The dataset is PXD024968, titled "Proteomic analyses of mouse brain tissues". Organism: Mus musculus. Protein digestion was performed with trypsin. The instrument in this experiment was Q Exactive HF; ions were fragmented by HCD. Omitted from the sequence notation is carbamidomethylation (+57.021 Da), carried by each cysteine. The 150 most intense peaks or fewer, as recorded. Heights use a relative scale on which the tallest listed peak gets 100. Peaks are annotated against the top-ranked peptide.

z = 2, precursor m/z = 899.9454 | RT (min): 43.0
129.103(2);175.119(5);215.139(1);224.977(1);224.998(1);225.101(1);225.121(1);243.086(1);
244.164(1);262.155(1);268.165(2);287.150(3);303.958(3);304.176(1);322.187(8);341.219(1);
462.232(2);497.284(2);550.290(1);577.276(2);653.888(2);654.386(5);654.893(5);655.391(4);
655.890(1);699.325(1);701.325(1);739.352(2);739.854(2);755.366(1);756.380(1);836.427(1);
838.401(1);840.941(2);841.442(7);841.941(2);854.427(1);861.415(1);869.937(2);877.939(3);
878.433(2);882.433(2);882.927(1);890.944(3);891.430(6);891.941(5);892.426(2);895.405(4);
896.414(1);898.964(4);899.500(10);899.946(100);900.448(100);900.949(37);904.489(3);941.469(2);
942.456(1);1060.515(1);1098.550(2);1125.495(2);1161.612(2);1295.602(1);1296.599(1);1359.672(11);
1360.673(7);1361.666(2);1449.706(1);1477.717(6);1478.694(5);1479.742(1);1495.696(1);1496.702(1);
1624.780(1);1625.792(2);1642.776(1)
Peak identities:
y1: 175.119
int LT: 215.139
b2-NH3: 287.150
b2: 304.176
y2: 322.187
y5: 701.325
b13^2: 739.352
b13^2 iso1: 739.854
parent-H2O^2: 890.944
parent-NH3^2: 891.430
y7: 895.405
y7 iso1: 896.414
parent^2: 899.946
parent^2 iso1: 900.448
parent^2 iso2: 900.949
b8: 904.489
y9: 1125.495
y11: 1295.602
y11 iso1: 1296.599
a13: 1449.706
b13: 1477.717
y13-NH3: 1478.694
b14: 1624.780
b14 iso1: 1625.792
Best match: FRVTGLTEGHSYEFR (99%)
Modified residues: none
Precursor mass error: -2.0 ppm
Intensity explained: 71%
Backbone bonds with an ion: 7 of 14
Protein match: Titin (Ttn, A2ASS6)
Position in protein: 26750-26764
Neutral mass: 1797.876 Da